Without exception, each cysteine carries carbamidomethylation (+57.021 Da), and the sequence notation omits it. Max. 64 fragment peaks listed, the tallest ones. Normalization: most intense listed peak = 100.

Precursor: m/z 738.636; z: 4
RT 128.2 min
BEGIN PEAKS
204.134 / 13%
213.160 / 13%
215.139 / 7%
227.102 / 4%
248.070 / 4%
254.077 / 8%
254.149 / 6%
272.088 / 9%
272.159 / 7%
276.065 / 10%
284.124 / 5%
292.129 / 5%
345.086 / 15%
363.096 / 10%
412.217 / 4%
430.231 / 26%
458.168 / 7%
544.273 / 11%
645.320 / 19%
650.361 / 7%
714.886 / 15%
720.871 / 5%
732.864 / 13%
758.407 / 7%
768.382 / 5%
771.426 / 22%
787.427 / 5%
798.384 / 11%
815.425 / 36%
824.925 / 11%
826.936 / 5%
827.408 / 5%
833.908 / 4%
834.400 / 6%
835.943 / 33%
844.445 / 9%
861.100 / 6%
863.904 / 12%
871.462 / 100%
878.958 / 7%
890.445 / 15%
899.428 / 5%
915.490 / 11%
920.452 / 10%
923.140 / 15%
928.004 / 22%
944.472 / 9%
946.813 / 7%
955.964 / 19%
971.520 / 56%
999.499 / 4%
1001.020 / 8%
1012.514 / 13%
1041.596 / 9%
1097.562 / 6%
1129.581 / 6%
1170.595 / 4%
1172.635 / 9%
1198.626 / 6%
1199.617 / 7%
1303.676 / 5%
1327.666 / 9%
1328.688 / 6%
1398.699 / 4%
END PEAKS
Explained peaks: 204.134 y2, 430.231 y4, 544.273 y5, 645.320 y6, 758.407 y7, 815.425 y8, 1041.596 y10, 1172.635 y11, 1303.676 y12, 720.871 y13++, 861.100 y23+++, 923.140 y25+++, 946.813 y26+++, 272.159 b3, 1198.626 b11, 824.925 b15++, 890.445 b16++, 955.964 b17++, 1012.514 b18++, 1097.562 b20++, 412.217 y4-H2O, 254.149 b3-H2O, 284.124 internal PEG
Suggested sequence: IASVIARDEGWLAEHMMILGLTNPEGK
Confidence: confident, 99%
Chemical formula: C130H211N35O39S2
Protein: phosphoenolpyruvate carboxykinase (GTP) (NEMVEDRAFT_v1g166171, A7S417)
Protein positions: 246-272
Species: Nematostella vectensis
Precursor neutral mass: 2950.515 Da
Stretches of unproven order: I5-W11, L12-E14, P24-E25, G26-K27

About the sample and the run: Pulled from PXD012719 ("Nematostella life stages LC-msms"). Source organism: Nematostella vectensis. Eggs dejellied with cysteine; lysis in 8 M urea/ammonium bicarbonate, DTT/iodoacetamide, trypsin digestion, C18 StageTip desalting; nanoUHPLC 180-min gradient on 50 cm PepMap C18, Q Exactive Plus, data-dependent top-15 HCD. Proteins were cut into peptides with trypsin. The experiment used HCD for fragmentation.